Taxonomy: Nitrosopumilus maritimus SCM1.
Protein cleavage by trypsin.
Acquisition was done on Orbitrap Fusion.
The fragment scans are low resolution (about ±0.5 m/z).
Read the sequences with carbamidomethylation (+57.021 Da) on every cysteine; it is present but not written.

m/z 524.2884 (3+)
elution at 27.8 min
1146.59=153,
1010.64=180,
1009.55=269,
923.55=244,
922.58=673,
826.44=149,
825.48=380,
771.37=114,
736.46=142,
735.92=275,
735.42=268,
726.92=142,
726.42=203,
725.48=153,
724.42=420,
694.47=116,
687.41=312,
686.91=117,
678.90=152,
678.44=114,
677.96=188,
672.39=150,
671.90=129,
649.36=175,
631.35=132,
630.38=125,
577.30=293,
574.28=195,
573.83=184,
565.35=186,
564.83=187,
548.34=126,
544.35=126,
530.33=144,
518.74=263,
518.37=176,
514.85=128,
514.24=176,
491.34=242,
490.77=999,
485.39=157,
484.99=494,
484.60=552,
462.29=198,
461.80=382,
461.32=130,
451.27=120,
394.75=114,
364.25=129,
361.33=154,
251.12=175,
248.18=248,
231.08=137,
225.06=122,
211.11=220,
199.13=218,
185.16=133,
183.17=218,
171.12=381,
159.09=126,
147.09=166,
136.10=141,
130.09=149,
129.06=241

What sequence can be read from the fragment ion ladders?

The neutral mass calculated from the precursor m/z 524.2884 and charge 3+ is 1569.843 Da.

y fragments, read from the C-terminus, starting with one water and one proton (19.018):
y1 147.09: +128.07 = K/Q
y2 248.18: +101.09 = T
y3 361.33: +113.15 = L/I
y5 577.30: +215.97 = possibly D + T, or E + S
y6 724.42: +147.12 = F
y7 825.48: +101.06 = T
y8 922.58: +97.10 = P
y9 1009.55: +86.97 = S
y10 1146.59: +137.04 = H
Gap from the last y ion to MH+: 424.26 = a gap of unknown composition

From a start of one proton (1.007), the b ions read from the N-terminal end:
b2 199.13: +198.12 = possibly P + T, or V + V
b? 649.36: +450.23 = a gap of unknown composition

Between the cleavages of b 199.13 and y 1146.59, by the precursor mass: 226.14 = possibly E + P, or L/I + L/I

These singly charged ions give only part of the sequence: (198.12 Da)(226.14 Da)HSPTF(215.97 Da)LT(K/Q). Each L may be isoleucine.

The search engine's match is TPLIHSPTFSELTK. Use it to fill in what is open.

198.12: TP, 198.100 by calculation
226.14: LI, 226.168 by calculation
215.97: SE, 216.075 by calculation
Its calculated mass is 1569.840 Da, and the precursor gives 1569.843.

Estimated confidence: very high
Marked peaks: 147.09 (y1+) | 248.18 (y2+) | 361.33 (y3+) | 577.30 (y5+) | 724.42 (y6+) | 825.48 (y7+) | 922.58 (y8+) | 461.80 (y8++) | 1009.55 (y9+) | 1146.59 (y10+) | 574.28 (y10++) | 630.38 (y11++) | 686.91 (y12++) | 735.42 (y13++) | 490.77 (y13+++) | 199.13 (b2+) | 649.36 (b6+) | 544.35 (b5-H2O+) | 631.35 (b6-H2O+) | 171.12 (a2+) | 518.37 (p-H2O+++) | 725.48 (y6+ 13C) | 826.44 (y7+ 13C) | 923.55 (y8+ 13C) | 1010.64 (y9+ 13C)